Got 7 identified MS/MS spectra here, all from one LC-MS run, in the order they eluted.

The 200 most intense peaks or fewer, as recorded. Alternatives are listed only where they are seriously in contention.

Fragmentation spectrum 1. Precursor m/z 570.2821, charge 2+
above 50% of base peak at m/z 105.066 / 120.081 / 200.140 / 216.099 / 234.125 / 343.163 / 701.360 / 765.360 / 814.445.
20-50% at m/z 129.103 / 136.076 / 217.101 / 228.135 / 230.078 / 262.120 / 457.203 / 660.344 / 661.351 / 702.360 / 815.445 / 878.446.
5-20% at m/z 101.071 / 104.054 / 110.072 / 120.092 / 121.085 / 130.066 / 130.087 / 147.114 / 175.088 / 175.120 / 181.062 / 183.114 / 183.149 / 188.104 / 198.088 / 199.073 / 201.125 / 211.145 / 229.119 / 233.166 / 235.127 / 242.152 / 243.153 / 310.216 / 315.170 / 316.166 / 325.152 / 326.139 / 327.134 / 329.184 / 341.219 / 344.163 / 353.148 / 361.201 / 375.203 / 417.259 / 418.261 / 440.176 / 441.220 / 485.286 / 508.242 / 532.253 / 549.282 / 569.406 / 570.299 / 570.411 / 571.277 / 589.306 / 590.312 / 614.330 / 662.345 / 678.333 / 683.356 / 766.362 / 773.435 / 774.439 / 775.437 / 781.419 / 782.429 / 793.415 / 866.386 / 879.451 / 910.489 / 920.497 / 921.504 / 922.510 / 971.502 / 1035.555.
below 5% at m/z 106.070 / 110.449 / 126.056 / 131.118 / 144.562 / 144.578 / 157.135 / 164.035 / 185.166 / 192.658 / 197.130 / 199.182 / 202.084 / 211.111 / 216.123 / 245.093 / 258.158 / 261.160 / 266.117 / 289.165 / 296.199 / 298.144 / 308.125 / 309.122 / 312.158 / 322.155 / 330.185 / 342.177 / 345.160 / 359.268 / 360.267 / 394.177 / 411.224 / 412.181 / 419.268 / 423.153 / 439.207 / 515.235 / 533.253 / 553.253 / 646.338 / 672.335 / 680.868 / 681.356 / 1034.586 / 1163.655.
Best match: NFISENIM(ox)R, probability 99%
Mods: oxidation on M8
Theoretical neutral mass: 1138.5441 Da
Protein's organism: Saccharomyces cerevisiae
Observed mass: 1138.550 Da
Labelled peaks: immonium M 104.054, immonium F 120.081, immonium F isotope 121.085, y1 175.120, a2 234.125, a2 isotope 235.127, b2-NH3 245.093, y2-CH4SO 258.158, b2 262.120, y2 322.155, b3 375.203, y4-CH4SO 485.286, y4-NH3 532.253, y4-NH3 isotope 533.253, y4 549.282, y5-CH4SO 614.330, y5 678.333, y6-CH4SO 701.360, y6-CH4SO isotope 702.360, y6 765.360, y6 isotope 766.362, y7-CH4SO 814.445, y7-CH4SO isotope 815.445, y7 878.446, y7 isotope 879.451
Likely interfering peptide: SQIQSQLFLAGDNRK, 3+, precursor 568.98. Ions: y1 147.114, b2 216.099, b3 329.184, y3 417.259, y5 589.306, y6 660.344, b6 672.335, y7 773.435, y8 920.497

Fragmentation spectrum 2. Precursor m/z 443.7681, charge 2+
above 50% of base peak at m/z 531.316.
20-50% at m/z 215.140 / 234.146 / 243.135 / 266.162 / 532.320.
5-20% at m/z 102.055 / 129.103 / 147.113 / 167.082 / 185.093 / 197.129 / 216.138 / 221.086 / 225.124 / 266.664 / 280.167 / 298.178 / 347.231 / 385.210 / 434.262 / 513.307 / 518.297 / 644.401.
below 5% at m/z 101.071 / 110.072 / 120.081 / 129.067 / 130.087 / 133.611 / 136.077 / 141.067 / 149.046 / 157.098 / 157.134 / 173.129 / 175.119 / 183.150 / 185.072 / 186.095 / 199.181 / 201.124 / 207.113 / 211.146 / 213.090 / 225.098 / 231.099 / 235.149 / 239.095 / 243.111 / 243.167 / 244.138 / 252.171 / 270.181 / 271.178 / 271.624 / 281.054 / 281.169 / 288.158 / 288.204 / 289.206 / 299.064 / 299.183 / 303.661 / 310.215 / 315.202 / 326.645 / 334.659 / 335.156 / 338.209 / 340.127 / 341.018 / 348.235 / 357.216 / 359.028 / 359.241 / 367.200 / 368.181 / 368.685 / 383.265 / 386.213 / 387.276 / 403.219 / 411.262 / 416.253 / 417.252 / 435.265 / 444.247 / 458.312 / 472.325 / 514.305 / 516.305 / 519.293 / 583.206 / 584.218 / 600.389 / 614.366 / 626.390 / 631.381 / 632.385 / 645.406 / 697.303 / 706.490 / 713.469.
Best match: ELIPSISK, probability 99%
Mods: none
Theoretical neutral mass: 885.5171 Da
Protein's organism: Saccharomyces cerevisiae
Observed mass: 885.522 Da
Labelled peaks: a1 102.055, y1-H2O 129.103, y1-NH3 130.087, y1 147.113, internal-PS-CO 157.098, internal-PS-H2O 167.082, internal-SI-CO 173.129, internal-IP-CO 183.150, internal-PS 185.093, internal-PS isotope 186.095, internal-SI 201.124, internal-IP 211.146, a2 215.140, y2-H2O 216.138, b2-H2O 225.124, y2 234.146, y2 isotope 235.149, b2 243.135, b2 isotope 244.138, y5(2+) 266.162, y5(2+) isotope 266.664, internal-IPS-H2O 280.167, internal-IPS-H2O isotope 281.169, internal-SIS 288.158, internal-IPS 298.178, internal-IPS isotope 299.183, b3-H2O 338.209, y3 347.231, y3 isotope 348.235, internal-PSIS 385.210, internal-PSIS isotope 386.213, internal-LIPS 411.262, y4-H2O 416.253, y4 434.262, y4 isotope 435.265, y5-H2O 513.307, y5 531.316, y5 isotope 532.320, y6-H2O 626.390, y6 644.401, y6 isotope 645.406

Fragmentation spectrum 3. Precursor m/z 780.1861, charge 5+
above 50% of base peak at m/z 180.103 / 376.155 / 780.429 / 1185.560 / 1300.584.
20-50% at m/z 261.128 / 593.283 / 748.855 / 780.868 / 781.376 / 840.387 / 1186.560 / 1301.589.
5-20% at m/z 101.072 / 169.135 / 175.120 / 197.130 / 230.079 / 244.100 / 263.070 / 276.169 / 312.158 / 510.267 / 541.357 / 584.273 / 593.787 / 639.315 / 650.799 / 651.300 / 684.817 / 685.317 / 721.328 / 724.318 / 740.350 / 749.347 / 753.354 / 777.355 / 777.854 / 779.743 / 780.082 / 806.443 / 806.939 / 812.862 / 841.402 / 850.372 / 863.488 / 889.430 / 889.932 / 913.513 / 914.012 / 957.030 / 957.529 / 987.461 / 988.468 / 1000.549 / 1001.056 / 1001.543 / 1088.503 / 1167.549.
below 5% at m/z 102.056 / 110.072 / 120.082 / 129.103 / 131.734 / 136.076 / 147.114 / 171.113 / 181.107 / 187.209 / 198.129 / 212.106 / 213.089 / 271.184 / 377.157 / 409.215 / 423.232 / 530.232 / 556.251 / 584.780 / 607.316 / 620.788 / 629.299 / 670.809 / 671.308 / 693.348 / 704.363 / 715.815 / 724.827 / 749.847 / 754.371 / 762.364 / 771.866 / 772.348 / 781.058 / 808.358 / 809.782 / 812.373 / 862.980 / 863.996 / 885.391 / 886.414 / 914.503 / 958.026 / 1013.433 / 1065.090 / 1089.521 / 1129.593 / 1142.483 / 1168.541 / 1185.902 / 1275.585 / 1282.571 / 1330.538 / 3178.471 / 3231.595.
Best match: (pyro)-QLQAQHHPDMAQQGSEQSSTLNQAYHTLKDPLRR, probability 90%
Mods: cyclisation to pyroglutamate on the N-terminus
Theoretical neutral mass: 3895.8772 Da
Protein's organism: Saccharomyces cerevisiae
Observed mass: 3895.894 Da
Labelled peaks: immonium Q 101.072, immonium E 102.056, immonium H 110.072, immonium Y 136.076, y1 175.120, a2 197.130, y4(2+) 271.184, y4 541.357, b11(2+) 620.788, b12(2+) 684.817, b12(2+) isotope 685.317, b13(2+) 748.855, b14(2+) 777.355, b14(2+) isotope 777.854, y13(2+) 806.443, y13(2+) isotope 806.939, y14(2+) 862.980, y14(2+) isotope 863.488, y14(2+) 2nd isotope 863.996, b16(2+) 885.391, y15(2+) 913.513, y15(2+) isotope 914.012, y16(2+) 957.030, y16(2+) isotope 957.529, y16(2+) 2nd isotope 958.026, y17(2+) 1000.549, y17(2+) isotope 1001.056

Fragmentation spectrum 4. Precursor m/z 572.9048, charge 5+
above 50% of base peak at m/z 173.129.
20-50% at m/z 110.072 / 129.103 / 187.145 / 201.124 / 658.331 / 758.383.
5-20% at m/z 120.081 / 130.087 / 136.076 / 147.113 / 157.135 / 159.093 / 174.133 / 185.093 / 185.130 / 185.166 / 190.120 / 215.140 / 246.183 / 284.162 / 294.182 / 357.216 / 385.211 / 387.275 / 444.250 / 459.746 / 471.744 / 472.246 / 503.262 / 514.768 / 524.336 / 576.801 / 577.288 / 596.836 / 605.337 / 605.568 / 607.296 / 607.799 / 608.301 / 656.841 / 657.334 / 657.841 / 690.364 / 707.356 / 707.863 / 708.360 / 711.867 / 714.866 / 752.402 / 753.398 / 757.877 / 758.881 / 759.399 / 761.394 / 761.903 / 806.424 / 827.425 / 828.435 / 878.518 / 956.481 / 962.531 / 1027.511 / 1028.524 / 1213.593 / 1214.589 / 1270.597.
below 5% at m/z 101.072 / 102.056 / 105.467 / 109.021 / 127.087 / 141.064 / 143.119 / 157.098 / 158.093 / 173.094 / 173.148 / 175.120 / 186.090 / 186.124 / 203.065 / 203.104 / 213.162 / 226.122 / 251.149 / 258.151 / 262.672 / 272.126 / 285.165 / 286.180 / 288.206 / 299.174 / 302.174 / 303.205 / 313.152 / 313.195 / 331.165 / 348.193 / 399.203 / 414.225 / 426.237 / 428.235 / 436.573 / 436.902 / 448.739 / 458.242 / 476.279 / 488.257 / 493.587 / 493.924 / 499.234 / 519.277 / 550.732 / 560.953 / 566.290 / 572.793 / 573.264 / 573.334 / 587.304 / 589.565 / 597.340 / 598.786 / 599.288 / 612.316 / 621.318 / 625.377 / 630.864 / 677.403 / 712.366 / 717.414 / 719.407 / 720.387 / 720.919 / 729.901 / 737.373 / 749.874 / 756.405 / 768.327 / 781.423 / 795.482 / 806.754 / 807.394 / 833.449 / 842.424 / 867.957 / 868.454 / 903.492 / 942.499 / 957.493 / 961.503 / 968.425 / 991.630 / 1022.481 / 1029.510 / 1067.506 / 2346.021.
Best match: SDKLPTYHLANVVDDHLM(ox)GITHVIR, probability 99%
Mods: oxidation on M18
Theoretical neutral mass: 2859.4701 Da
Protein's organism: Saccharomyces cerevisiae
Observed mass: 2859.488 Da
Labelled peaks: immonium H 110.072, immonium Y 136.076, y1-NH3 158.093, y1 175.120, b2 203.065, y4(2+) 262.672, y2 288.206, b3-H2O 313.152, y5(2+) 313.195, b3 331.165, y3 387.275, b11(3+) 414.225, b4-H2O 426.237, y11(3+) 436.573, b4 444.250, b8(2+) 471.744, b9-H2O(2+) 519.277, y4 524.336, y10(2+) 596.836, y10(2+) isotope 597.340, b11-NH3(2+) 612.316, y5 625.377, y12(2+) 711.867, y12(2+) isotope 712.366, y13-H2O(2+) 752.402, y13(2+) 761.394, y7 795.482, y21(3+) 806.424, y21(3+) isotope 806.754, y15(2+) 867.957, y15(2+) isotope 868.454

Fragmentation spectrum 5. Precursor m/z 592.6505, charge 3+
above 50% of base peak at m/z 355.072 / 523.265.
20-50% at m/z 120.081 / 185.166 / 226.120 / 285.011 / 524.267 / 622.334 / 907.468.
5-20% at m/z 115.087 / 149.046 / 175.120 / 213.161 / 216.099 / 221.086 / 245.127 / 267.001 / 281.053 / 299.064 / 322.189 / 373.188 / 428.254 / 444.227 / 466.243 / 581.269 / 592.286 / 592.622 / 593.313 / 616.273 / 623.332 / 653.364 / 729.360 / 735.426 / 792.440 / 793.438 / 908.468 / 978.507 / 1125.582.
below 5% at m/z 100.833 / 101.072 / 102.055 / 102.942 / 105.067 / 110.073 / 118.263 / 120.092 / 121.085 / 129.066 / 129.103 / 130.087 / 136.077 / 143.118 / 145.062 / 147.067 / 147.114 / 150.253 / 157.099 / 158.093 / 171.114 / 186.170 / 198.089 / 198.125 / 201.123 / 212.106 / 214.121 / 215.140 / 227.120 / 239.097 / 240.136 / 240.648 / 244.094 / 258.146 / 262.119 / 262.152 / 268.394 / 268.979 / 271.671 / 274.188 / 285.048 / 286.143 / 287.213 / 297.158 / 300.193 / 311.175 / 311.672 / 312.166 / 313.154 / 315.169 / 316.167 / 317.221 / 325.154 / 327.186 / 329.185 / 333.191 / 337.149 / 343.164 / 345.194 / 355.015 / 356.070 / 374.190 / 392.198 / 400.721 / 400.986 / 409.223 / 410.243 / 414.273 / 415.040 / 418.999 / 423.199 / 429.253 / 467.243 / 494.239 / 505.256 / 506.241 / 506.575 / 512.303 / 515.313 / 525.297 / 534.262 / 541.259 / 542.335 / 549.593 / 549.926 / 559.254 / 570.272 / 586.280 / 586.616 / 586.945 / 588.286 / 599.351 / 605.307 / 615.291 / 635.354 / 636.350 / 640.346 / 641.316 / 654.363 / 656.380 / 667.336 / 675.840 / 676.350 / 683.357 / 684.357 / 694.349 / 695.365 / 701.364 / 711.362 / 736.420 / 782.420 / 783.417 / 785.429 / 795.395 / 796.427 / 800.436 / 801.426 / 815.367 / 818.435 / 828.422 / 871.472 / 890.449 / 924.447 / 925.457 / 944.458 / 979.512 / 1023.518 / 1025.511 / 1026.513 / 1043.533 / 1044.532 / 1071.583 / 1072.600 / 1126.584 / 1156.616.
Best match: QKAPNTLVETLSGDFR, probability 99%
Mods: none
Theoretical neutral mass: 1774.9214 Da
Protein's organism: Saccharomyces cerevisiae
Observed mass: 1774.930 Da
Labelled peaks: a1 101.072, immonium E 102.055, immonium F 120.081, immonium F isotope 121.085, y1-NH3 158.093, y1 175.120, b2-NH3 240.136, b3-NH3 311.175, b6-H2O(2+) 311.672, b6-NH3(2+) 312.166, y2 322.189, y4 494.239, y5 581.269, b6-H2O 622.334, b6-H2O isotope 623.332, b6 640.346, y12-H2O(2+) 667.336, y6 694.349, b7-H2O 735.426, y7 795.395, b15(2+) 801.426, y8 924.447, y8 isotope 925.457, y9 1023.518

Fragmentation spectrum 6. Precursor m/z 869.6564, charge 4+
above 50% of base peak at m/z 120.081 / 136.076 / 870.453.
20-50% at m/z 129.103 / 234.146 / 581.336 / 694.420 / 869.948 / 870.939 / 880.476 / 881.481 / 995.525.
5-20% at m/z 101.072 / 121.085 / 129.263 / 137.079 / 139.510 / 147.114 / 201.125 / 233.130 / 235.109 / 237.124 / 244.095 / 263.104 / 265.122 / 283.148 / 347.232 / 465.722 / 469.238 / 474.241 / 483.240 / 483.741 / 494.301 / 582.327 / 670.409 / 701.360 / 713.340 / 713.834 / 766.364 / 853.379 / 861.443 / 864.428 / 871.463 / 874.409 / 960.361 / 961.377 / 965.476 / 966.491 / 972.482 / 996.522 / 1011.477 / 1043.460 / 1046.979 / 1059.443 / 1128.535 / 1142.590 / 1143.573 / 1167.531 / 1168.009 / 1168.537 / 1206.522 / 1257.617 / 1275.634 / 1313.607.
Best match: YPDKFNVTYFVDDKQDDQDFDGEISFISK, probability 90%
Mods: none
Theoretical neutral mass: 3474.5780 Da
Protein's organism: Saccharomyces cerevisiae
Observed mass: 3474.596 Da
Labelled peaks: immonium Q 101.072, immonium F 120.081, immonium F isotope 121.085, y1-H2O 129.103, immonium Y 136.076, immonium Y isotope 137.079, y1 147.114, internal-VT 201.125, a2 233.130, y2 234.146, internal-SF 235.109, internal-TY-CO 237.124, internal-QD 244.095, internal-DF 263.104, internal-TY 265.122, y3 347.232, b8-H2O(2+) 474.241, b8(2+) 483.240, y4 494.301, y5 581.336, y6 694.420, b7 864.428, y8 880.476, y8 isotope 881.481, b8 965.476, y9 995.525, y9 isotope 996.522, b9 1128.535, y10 1142.590, b19(2+) 1167.531, y11 1257.617, b10 1275.634

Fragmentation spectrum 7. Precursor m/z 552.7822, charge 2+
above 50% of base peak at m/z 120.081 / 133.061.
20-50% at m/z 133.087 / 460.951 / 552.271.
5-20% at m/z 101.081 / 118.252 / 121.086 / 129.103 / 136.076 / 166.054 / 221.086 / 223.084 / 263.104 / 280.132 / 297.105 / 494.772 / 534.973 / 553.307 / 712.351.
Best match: KWYSFIFN, probability 90%
Mods: none
Theoretical neutral mass: 1103.5440 Da
Protein's organism: Saccharomyces cerevisiae
Observed mass: 1103.550 Da
Labelled peaks: immonium F 120.081, immonium F isotope 121.086, y1 133.061, immonium Y 136.076, y2-NH3 263.104, y2 280.132, b5 712.351

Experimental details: Sample source (organism): Saccharomyces cerevisiae. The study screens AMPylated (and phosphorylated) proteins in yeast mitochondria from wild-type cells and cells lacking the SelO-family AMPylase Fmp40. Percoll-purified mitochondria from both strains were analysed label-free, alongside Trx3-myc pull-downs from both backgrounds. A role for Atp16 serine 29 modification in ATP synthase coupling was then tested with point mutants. Sample conditions: material: mitochondria; genotype: wild type; method: Orbitrap Exploris 480, DDA positive mode. The digestion used trypsin. Fragmentation was carried out by HCD.